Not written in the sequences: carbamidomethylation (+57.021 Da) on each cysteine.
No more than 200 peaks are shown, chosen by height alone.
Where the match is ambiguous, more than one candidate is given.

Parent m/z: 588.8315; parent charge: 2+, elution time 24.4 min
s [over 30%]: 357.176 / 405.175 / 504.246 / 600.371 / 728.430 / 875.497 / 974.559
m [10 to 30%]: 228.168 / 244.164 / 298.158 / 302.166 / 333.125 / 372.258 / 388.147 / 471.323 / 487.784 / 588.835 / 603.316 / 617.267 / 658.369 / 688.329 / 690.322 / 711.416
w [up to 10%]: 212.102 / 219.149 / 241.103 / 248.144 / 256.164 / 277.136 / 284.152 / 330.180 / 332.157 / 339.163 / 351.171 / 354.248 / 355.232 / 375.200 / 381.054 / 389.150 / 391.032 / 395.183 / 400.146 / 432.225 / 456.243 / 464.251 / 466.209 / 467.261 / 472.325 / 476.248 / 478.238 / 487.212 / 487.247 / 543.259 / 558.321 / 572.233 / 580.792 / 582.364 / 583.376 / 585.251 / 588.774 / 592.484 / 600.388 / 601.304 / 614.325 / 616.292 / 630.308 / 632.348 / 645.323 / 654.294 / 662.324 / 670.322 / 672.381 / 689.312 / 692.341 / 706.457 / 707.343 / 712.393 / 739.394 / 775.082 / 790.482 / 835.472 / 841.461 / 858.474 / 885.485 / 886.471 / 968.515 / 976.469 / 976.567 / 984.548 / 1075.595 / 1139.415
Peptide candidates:
- TTVFAGDLKPK, probability 0.45
- TVTFAGDLKPK, probability 0.25
- other, probability 0.30
Precursor neutral mass: 1175.648 Da
Assignments for the first candidate: y8+ 875.497, y7+ 728.430, y9+ 974.559, y5+ 600.371, int. AGDL 357.176, b3+ 302.166, y7-NH3+ 711.416, y2+ 244.164, y3+ 372.258, y9++ 487.784, p++ 588.835, b9++ 467.261, y3-H2O+ 354.248, int. VFAG 375.200, y5-H2O+ 582.364, y8-NH3+ 858.474, y3-NH3+ 355.232, y10+ 1075.595

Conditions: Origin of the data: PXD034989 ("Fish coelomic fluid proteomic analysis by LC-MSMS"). The digest was prepared with trypsin. Instrument for these spectra: timsTOF Pro.